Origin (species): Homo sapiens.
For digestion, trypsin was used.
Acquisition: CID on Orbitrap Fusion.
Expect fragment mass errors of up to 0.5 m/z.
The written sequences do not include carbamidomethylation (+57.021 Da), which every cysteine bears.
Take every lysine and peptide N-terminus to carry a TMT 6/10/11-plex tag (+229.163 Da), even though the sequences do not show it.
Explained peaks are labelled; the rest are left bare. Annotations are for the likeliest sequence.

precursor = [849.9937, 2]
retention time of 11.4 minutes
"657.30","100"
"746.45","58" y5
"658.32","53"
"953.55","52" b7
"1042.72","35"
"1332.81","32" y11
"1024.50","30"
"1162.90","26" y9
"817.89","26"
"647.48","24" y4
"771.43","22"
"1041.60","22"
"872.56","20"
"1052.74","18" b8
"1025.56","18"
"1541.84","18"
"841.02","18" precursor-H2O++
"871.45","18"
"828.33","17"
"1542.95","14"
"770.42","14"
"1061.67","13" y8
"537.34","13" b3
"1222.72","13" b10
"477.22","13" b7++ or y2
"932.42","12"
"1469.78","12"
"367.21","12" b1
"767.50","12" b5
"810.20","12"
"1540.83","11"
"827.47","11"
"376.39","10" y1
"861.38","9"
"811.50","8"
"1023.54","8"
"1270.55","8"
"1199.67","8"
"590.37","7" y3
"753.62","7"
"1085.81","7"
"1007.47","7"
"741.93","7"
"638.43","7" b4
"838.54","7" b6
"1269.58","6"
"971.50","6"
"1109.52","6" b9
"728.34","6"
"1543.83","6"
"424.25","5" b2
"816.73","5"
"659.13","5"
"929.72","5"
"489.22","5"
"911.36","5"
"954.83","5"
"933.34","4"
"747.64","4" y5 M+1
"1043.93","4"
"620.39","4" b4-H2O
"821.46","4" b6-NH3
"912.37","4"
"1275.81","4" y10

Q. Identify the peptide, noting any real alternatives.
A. HGLTEADVGITK
Estimated probability: 99%

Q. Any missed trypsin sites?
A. There are none.

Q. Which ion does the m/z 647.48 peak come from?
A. The ion observed at m/z 647.48 is y4. It represents the last 4 residues (GITK), charge 1+.

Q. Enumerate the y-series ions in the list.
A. y1, y3, y4, y5, y8, y9, y10 and y11.

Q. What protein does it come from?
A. Pseudouridylate synthase 7 homolog (PUS7, Q96PZ0), residues 107 to 118.